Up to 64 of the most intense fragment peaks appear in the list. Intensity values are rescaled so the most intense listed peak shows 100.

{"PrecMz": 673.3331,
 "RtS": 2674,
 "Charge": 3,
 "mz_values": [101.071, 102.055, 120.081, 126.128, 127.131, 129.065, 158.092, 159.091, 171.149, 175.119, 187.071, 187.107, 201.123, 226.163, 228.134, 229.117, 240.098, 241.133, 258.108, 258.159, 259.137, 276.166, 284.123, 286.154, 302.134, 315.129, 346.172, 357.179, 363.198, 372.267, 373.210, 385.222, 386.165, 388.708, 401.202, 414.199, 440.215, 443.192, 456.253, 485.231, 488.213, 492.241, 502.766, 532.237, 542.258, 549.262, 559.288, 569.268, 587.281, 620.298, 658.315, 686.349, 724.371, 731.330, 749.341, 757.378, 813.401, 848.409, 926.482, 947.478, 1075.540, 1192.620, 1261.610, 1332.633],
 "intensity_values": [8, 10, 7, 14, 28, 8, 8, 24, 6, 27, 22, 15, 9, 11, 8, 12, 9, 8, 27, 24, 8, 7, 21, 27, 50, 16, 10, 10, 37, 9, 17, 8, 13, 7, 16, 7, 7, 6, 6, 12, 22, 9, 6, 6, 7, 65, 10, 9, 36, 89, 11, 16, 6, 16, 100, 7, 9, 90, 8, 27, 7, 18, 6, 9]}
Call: VSDVWVAGEQVVEAGESTR (prob. 99%)
Modifications: none; Chemical formula: C86H136N24O32; Matched intensity: 85%; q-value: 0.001; Protein match: Amidohydrolase family protein (KCV87_20860, A0AA45L359); Position in protein: 398-416; Taxon: Actinosynnema pretiosum; Neutral mass: 2016.977 Da
Interpreted peaks: 175.12: y1, 276.17: y2, 363.20: y3, 492.24: y4, 549.26: y5, 620.30: y6, 749.34: y7, 848.41: y8, 947.48: y9, 1075.54: y10, 1261.61: y12, 1332.63: y13, 187.11: b2, 302.13: b3, 401.20: b4, 587.28: b5, 686.35: b6, 158.09: y1-NH3, 258.16: y2-H2O, 259.14: y2-NH3, 346.17: y3-NH3, 532.24: y5-NH3, 731.33: y7-H2O, 658.32: y13-NH3++, 284.12: b3-H2O, 569.27: b5-H2O, 373.21: a4, 559.29: a5, 129.07: int AG, 187.07: int GE, 201.12: int VE-CO, 228.13: int QV, 229.12: int VE, 240.10: int EQ-H2O, 258.11: int EQ, 286.15: int VW, 315.13: int GEQ, 357.18: int EQV, 385.22: int VWV, 386.17: int AGEQ, 414.20: int GEQV, 488.21: int SDVW, 101.07: Imm-Q, 102.06: Imm-E, 159.09: Imm-W

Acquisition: Species sampled: Actinosynnema pretiosum. Recorded for this sample: strain: ATCC 31280; material: mycelium cell lysate; genotype: wild type; extract: photoaffinity probe pull-down, streptavidin enrichment; tmt mix: dead-YNE control probe (126) and QG-YNE AP-3 probe (127). Enzyme used for proteolysis: trypsin. Fragment spectra were generated by HCD and measured on Orbitrap Fusion Lumos.